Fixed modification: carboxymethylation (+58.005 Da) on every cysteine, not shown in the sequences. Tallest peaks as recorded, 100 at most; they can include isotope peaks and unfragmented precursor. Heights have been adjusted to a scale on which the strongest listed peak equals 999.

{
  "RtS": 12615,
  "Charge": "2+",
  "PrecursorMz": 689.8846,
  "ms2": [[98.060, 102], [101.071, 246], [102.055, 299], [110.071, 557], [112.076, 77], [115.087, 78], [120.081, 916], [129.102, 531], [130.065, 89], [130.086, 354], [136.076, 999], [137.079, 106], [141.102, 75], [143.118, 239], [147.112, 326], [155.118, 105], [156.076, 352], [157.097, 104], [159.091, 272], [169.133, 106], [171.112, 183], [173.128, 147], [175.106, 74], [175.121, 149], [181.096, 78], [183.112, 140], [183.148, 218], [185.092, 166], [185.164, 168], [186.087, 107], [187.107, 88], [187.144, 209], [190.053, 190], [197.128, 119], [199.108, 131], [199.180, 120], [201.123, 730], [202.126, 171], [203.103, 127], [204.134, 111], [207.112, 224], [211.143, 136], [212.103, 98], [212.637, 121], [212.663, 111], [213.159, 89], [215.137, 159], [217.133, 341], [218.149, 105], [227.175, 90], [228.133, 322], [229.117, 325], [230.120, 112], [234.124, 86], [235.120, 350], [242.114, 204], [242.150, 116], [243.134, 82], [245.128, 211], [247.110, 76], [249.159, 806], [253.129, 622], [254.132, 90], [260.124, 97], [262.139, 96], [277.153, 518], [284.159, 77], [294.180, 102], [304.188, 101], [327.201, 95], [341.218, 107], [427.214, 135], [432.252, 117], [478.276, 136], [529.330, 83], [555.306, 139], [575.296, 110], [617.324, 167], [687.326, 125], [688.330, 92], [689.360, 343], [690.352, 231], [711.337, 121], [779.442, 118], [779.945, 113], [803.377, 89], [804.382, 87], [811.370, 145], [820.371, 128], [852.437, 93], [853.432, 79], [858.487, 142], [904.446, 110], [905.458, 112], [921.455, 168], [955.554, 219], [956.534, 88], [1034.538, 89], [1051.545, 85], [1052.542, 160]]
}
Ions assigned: y3 = 304.188, y5 = 529.330, y8 = 858.487, y9 = 955.554, y9^2+ = 478.276, b2 = 277.153, a2 = 249.159, int. PSV = 284.159, int. PTLD = 427.214, F immonium = 120.081, Y immonium = 136.076, Y immonium 13C = 137.079
Top hit: YIFPTLDKPSVV (50%)
Neutral mass: 1377.755 Da

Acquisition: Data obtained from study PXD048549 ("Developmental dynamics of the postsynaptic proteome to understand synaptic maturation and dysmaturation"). The study's record names Callithrix jacchus and Mus musculus. The study tracks how the protein composition of the postsynaptic density changes during brain development in mice (2 to 12 weeks) and common marmosets (0 to 24 months) using label-free proteomics of purified postsynaptic density fractions. This dataset holds a single marmoset brain run, so it supports no within-dataset comparison. Sample conditions: health: normal; time: adult; extract: postsynaptic density fraction. Digestion: trypsin. Spectra from Q Exactive HF-X, fragmentation method HCD.